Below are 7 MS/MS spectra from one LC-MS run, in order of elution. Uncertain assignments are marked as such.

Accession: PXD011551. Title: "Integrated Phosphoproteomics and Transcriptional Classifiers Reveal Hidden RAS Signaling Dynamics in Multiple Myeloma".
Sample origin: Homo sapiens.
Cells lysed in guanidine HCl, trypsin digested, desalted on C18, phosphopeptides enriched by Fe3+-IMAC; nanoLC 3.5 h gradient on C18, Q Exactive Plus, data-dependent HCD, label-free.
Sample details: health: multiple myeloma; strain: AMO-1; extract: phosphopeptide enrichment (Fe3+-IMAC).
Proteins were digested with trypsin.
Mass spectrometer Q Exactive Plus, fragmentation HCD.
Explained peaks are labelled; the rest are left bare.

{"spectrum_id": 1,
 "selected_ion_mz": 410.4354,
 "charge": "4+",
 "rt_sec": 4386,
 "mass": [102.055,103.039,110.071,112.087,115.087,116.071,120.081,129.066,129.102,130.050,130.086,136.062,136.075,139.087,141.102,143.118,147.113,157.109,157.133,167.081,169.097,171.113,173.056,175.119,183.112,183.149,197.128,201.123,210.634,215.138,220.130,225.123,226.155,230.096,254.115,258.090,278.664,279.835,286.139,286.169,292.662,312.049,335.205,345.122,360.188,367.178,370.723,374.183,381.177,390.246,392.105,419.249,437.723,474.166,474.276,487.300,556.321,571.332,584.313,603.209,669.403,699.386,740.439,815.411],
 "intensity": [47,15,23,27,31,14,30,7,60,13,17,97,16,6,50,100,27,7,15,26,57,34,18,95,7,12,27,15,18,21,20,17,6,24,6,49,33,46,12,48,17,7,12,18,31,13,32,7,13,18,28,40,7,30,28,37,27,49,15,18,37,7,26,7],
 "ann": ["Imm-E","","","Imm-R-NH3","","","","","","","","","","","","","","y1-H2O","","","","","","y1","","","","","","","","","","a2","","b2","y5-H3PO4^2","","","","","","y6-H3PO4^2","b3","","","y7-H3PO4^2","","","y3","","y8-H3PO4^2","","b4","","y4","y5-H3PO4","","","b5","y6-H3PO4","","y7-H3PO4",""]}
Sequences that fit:
- PC(+57.02)SEETPAIS(+79.97)PSKR, 99%
Modifications: carbamidomethylation on C2 and phosphorylation on S10; Precursor mass error: +0.3 ppm; Share of listed intensity explained: 34%; Taxon: Homo sapiens; Order not fixed by the main ion series: P1-C2, T6-S10, S12-K13

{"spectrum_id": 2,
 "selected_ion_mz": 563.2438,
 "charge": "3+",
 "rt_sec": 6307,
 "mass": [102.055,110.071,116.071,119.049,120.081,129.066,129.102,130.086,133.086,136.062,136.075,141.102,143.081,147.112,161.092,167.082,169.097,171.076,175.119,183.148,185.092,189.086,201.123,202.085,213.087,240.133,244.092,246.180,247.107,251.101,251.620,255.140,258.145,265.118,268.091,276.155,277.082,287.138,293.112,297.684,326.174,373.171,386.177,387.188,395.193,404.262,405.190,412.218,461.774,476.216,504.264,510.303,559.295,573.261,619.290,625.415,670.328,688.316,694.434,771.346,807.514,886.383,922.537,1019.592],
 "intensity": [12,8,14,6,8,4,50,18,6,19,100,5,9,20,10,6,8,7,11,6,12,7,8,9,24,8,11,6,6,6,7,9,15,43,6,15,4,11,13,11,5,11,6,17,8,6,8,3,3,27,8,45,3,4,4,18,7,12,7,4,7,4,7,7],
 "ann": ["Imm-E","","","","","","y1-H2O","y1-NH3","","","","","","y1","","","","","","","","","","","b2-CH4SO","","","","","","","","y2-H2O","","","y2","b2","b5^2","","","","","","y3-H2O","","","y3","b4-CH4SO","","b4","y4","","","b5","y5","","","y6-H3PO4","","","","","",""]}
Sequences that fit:
- M(+15.99)EKAPIDTS(+79.97)DVEEK, 70%
- M(+15.99)EKAPIDT(+79.97)SDVEEK, 30%
The doubt is over which residue is modified.
Taxon: Homo sapiens

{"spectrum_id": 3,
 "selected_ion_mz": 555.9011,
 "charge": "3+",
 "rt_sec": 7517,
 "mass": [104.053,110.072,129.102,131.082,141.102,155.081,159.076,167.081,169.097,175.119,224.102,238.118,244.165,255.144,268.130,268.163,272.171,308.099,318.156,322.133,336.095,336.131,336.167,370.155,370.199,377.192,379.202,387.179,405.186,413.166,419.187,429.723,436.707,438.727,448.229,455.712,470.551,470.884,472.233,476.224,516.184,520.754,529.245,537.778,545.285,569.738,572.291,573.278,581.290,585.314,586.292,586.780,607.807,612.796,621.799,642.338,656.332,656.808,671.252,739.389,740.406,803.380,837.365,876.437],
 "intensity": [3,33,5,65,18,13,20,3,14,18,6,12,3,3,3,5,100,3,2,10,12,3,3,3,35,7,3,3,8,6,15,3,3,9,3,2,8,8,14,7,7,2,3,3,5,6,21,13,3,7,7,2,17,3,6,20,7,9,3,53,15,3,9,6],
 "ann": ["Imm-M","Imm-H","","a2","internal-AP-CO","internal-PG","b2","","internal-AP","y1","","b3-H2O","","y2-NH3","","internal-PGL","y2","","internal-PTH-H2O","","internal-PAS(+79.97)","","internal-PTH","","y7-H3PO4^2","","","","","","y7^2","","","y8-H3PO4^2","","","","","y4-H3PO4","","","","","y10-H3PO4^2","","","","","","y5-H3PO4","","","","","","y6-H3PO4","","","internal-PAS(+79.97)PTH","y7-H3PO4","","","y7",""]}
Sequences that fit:
- SAPAS(+79.97)PTHPGLMS(+79.97)PR, 90%
- S(+79.97)APASPTHPGLMS(+79.97)PR, 5%
The doubt is over which residue is modified.
Modifications: phosphorylation on S5 and phosphorylation on S13; Precursor mass error: +1.9 ppm; Share of listed intensity explained: 68%; Taxon: Homo sapiens; Order not fixed by the main ion series: S1-A2, P3-H8, P9-S13

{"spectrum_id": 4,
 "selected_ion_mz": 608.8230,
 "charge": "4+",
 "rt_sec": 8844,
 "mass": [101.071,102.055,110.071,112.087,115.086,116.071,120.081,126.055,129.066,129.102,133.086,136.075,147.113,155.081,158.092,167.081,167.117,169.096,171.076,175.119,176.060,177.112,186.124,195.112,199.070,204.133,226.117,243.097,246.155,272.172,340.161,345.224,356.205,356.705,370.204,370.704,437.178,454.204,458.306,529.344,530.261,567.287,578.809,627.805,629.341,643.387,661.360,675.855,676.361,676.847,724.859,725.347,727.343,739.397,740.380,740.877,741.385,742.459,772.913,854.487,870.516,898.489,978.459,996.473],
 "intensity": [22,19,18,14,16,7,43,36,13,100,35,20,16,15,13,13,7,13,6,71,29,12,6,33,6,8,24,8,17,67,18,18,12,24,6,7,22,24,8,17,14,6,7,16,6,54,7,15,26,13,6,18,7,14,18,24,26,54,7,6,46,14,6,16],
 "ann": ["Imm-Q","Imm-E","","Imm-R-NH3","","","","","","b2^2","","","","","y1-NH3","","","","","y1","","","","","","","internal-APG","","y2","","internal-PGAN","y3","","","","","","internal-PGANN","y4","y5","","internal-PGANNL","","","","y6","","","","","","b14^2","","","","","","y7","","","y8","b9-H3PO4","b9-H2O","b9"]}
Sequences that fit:
- KKSVVES(+79.97)SAPGANNLQVNALVAR, 45%
- KKS(+79.97)VVESSAPGANNLQVNALVAR, 45%
- KKSVVESS(+79.97)APGANNLQVNALVAR, 10%
The doubt is over which residue is modified.
Taxon: Homo sapiens

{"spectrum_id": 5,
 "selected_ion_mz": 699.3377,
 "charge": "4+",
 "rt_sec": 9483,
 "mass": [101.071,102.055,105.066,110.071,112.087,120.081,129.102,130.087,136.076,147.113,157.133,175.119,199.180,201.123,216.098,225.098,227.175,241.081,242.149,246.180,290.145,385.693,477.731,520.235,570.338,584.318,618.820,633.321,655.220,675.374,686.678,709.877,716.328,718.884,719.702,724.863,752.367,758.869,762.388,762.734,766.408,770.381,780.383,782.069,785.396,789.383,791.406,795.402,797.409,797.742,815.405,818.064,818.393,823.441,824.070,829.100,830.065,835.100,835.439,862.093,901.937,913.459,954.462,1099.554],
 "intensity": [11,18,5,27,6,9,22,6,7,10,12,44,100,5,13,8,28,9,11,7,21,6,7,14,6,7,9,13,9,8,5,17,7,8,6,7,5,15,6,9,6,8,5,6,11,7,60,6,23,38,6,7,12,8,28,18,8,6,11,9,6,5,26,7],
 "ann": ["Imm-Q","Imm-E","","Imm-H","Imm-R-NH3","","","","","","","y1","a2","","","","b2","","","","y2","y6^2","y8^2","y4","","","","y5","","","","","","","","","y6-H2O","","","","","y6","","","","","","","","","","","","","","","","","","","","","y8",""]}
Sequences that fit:
- LLS(+79.97)QVVRPQESRSLS(+79.97)PSHLTEDR, 25%
- LLSQVVRPQES(+79.97)RSLS(+79.97)PSHLTEDR, 25%
- LLSQVVRPQESRS(+79.97)LS(+79.97)PSHLTEDR, 20%
- LLS(+79.97)QVVRPQES(+79.97)RSLSPSHLTEDR, 10%
The doubt is over which residue is modified.

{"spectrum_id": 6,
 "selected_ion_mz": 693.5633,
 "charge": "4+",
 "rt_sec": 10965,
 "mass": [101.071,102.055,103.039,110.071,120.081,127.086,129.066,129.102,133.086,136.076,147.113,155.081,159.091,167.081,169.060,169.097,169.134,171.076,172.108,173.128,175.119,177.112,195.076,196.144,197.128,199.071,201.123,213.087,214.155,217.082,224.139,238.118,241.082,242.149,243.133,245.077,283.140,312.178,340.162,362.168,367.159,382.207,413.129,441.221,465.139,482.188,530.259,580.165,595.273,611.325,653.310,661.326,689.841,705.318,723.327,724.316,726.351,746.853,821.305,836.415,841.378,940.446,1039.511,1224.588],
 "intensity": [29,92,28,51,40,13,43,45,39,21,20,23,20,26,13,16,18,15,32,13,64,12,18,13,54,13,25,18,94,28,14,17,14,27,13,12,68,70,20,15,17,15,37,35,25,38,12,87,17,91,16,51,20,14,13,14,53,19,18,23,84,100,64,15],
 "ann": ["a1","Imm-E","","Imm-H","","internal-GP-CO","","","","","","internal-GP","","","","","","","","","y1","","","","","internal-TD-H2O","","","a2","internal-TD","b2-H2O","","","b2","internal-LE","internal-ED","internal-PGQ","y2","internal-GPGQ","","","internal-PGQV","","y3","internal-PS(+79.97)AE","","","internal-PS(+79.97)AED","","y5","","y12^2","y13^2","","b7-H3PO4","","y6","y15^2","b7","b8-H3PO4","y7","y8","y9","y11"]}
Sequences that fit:
- QIPS(+79.97)AEDLETDGGGPGQVVDDGLEHR, 85%
- QIPSAEDLET(+79.97)DGGGPGQVVDDGLEHR, 15%
The doubt is over which residue is modified.
Modifications: phosphorylation on S4; Precursor mass error: +5.7 ppm; Share of listed intensity explained: 65%; Taxon: Homo sapiens; Order not fixed by the main ion series: Q1-I2, P3-D7, L8-D11, G16-Q17, G22-L23

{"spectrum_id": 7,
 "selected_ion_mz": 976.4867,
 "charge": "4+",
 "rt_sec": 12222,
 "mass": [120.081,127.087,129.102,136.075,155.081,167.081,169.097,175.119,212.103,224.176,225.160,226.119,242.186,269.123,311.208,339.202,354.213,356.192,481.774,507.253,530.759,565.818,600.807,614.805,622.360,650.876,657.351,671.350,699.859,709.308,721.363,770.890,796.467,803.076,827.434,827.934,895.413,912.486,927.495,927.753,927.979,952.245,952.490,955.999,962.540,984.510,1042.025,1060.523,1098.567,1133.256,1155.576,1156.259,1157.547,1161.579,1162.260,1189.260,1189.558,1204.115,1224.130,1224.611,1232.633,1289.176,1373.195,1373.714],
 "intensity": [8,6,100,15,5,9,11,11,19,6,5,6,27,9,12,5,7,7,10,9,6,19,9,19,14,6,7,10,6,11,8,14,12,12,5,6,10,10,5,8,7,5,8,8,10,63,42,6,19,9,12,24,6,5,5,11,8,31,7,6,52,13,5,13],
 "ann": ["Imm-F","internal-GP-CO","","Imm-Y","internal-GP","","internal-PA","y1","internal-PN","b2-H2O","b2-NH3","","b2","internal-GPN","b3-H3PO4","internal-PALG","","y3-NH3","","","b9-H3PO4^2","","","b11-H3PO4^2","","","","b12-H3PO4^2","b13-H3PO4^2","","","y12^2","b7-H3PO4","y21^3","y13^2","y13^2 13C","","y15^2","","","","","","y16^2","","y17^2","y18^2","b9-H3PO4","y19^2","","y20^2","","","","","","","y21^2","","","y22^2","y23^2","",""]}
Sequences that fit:
- LKS(+79.97)ISREPS(+79.97)PALGPNLDGSGLLPRPIFYC(+57.02)SFPTR, 65%
- LKSIS(+79.97)REPS(+79.97)PALGPNLDGSGLLPRPIFYC(+57.02)SFPTR, 25%
The doubt is over which residue is modified.
Taxon: Homo sapiens